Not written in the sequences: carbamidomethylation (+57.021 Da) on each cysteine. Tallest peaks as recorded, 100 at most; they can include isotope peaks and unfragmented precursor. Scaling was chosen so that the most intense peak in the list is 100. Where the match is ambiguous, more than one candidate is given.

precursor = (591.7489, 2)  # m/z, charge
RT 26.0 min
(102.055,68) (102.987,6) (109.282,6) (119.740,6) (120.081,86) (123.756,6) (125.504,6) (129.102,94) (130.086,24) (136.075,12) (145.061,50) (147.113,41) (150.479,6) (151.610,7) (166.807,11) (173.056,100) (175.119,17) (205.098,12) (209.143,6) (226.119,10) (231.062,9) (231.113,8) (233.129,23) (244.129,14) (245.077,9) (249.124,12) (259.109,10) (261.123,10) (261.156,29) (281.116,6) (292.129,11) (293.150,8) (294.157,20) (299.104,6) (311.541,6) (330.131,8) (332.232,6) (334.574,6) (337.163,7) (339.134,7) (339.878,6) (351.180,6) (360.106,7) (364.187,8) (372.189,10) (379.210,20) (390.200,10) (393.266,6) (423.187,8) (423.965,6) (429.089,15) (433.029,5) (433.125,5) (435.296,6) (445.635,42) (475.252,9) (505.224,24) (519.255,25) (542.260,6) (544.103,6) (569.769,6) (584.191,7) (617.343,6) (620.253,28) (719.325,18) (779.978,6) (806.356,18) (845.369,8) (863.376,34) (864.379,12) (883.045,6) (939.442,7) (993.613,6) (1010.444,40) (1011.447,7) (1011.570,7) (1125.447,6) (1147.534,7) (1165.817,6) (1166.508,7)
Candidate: (+43.01)-EFGSVDDENK - 0.99
Monoisotopic mass: 1181.4837 Da
Precursor mass error: -0.4 ppm
Matched intensity: 62%
Taxon: Homo sapiens
Matched peaks: y1 +K at 147.11, y2 +N at 261.16, y3 +E at 390.20, y4 +D at 505.22, y5 +D at 620.25, y6 +V at 719.33, y7 +S at 806.36, y8 +G at 863.38, y9 +F at 1010.44, b1 +(+43.01)-E at 173.06, y1-H2O at 129.10, y1-NH3 at 130.09, y2-NH3 at 244.13, y3-H2O at 372.19, y8-H2O at 845.37, y8-H2O(2+) at 423.19, a1 at 145.06, a2 at 292.13, int(FG) at 205.10, int(DD) at 231.06, int(DE) at 245.08, int(VDD) at 330.13, int(DDE) at 360.11, imm. E at 102.06, imm. F at 120.08, y8+i at 864.38, y9+i at 1011.45

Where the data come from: Origin (species): Homo sapiens. Digested with trypsin. For these spectra the fragmentation method was HCD.